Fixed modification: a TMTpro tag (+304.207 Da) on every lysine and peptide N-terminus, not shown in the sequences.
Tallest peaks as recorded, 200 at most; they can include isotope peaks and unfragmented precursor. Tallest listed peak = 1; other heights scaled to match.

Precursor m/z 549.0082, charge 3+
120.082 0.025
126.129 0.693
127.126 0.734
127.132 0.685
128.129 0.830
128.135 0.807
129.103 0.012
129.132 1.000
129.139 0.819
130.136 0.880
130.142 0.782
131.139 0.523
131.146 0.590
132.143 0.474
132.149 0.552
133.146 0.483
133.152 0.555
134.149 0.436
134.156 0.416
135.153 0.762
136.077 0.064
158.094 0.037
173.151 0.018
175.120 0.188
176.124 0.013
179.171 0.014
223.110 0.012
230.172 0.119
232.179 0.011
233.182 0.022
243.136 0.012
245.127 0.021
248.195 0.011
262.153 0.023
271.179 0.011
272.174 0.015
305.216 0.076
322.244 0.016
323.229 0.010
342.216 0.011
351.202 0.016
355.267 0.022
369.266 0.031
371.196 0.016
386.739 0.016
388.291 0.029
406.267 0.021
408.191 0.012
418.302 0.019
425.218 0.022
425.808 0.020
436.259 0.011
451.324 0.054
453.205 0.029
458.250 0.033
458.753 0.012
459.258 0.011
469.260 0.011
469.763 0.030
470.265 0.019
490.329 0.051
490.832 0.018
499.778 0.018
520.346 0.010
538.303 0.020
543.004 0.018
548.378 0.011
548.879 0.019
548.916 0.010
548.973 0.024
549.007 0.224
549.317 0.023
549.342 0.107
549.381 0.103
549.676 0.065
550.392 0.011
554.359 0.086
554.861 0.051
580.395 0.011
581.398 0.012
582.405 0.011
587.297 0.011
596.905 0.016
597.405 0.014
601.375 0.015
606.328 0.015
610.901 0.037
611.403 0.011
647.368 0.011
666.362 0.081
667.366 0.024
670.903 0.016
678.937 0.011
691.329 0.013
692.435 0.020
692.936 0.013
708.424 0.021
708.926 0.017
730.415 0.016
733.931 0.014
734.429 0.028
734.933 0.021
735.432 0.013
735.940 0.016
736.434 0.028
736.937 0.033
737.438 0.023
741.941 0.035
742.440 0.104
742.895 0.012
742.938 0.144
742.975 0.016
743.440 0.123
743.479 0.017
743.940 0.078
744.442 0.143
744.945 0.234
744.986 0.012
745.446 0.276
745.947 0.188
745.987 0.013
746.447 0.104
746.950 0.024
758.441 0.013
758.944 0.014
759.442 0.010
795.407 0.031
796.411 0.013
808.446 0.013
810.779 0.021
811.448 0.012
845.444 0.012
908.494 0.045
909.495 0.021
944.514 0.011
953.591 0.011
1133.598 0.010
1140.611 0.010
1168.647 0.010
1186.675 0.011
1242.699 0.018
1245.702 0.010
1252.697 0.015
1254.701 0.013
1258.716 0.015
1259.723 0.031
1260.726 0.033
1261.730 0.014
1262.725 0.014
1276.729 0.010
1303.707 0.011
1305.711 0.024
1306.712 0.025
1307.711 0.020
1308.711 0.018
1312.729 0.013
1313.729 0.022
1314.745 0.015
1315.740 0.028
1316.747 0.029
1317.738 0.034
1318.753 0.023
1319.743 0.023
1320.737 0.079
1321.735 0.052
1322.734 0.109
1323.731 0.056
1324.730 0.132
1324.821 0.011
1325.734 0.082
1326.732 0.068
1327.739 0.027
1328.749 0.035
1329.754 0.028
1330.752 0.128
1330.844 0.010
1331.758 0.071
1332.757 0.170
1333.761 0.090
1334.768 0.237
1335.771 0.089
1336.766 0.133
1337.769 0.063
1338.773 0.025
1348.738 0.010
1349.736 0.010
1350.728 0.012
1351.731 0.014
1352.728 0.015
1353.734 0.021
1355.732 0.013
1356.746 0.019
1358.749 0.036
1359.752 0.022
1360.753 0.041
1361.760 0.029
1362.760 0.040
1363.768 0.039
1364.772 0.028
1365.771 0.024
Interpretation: KLEQLYSR - 99%
Mods: only the fixed ones
Elemental formula: C62[13C]14H127N15[15N]4O20
Intensity explained: 71%
Bond coverage: 7 of 7
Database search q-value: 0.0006
Protein's organism: Mus musculus
Identified fragments: 129.132 is tag reporter, 130.136 is tag reporter, 128.129 is tag reporter, 129.139 is tag reporter, 128.135 is tag reporter, 130.142 is tag reporter, 135.153 is tag reporter, 127.126 is tag reporter, 126.129 is tag reporter, 127.132 is tag reporter, 131.146 is tag reporter, 133.152 is tag reporter, 132.149 is tag reporter, 131.139 is tag reporter, 133.146 is tag reporter, 132.143 is tag reporter, 134.149 is tag reporter, 134.156 is tag reporter, 549.007 is precursor^3+, 175.120 is y1, 549.342 is precursor^3+ iso1, 554.359 is b4^2+, 666.362 is y5, 305.216 is whole tag, 549.676 is precursor^3+ iso2, 136.077 is imm(Y), 554.861 is b4^2+ iso1, 490.329 is b3^2+, 908.494 is y7, 158.094 is y1-17, 610.901 is b5^2+, 369.266 is b1^2+, 795.407 is y6, 667.366 is y5 iso1, 262.153 is y2, 425.218 is y3, 245.127 is y2-17, 909.495 is y7 iso1, 425.808 is b2^2+, 692.435 is b6^2+, 538.303 is y4, 543.004 is precursor-18^3+, 490.832 is b3^2+ iso1, 176.124 is y1 iso1, 692.936 is b6^2+ iso1, 796.411 is y6 iso1, 408.191 is y3-17, 611.403 is b5^2+ iso1

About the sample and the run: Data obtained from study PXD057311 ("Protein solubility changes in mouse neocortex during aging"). Sample origin: Mus musculus. The sample was digested using trypsin. Spectra were recorded on Orbitrap Exploris 480 using HCD fragmentation.